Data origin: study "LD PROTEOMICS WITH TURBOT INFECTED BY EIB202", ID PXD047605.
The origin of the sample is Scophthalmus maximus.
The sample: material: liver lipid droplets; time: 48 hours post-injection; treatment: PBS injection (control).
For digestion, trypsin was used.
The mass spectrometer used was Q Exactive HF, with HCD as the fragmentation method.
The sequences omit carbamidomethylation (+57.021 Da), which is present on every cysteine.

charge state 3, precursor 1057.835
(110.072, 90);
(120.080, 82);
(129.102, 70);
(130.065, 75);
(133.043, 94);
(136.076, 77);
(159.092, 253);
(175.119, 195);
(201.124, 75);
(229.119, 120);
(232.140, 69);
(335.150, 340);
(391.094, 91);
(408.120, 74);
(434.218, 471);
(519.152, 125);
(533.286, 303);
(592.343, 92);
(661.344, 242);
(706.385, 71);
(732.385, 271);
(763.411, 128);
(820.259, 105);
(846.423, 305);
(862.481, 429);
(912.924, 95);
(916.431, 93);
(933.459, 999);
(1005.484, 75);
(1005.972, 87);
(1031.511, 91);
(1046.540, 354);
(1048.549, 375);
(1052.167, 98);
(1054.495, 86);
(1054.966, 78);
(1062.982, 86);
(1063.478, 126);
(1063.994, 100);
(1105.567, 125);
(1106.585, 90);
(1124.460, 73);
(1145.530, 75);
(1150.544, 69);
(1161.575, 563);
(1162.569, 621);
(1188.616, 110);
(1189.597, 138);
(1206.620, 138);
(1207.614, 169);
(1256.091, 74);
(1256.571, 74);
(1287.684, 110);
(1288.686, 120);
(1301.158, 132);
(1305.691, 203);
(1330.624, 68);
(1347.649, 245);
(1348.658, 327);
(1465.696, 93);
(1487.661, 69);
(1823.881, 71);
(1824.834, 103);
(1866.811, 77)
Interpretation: VELLHNGVWGTVCDDQWDISNAQVVCR as its M+1 isotope
Estimated probability: 85%
Other contenders: none of these (confidence 15%)
Matched intensity: 79%; Order not fixed by the main ion series: V1-E2, L3-H5, C13-Q16
Annotation:
175.119 → y1 +R
335.150 → y2 +C
434.218 → y3 +V
533.286 → y4 +V
661.344 → y5 +Q
732.385 → y6 +A
846.423 → y7 +N
933.459 → y8 +S
1046.540 → y9 +I
1161.575 → y10 +D
1347.649 → y11 +W
229.119 → b2 +VE
592.343 → b5 +LLH
706.385 → b6 +N
763.411 → b7 +G
862.481 → b8 +V
1048.549 → b9 +W
1105.567 → b10 +G
1206.620 → b11 +T
1305.691 → b12 +V
1062.982 → b18²⁺
916.431 → y8-NH3
1330.624 → y11-NH3
1188.616 → b11-H2O
1189.597 → b11-NH3
1287.684 → b12-H2O
1288.686 → b12-NH3
201.124 → a2
391.094 → int CDD
519.152 → int CDDQ
110.072 → Imm-H
133.043 → Imm-C(cam)
159.092 → Imm-W
1063.478 → b18²⁺ M+1
1162.569 → y10 M+1
1207.614 → b11 M+1
1348.658 → y11 M+1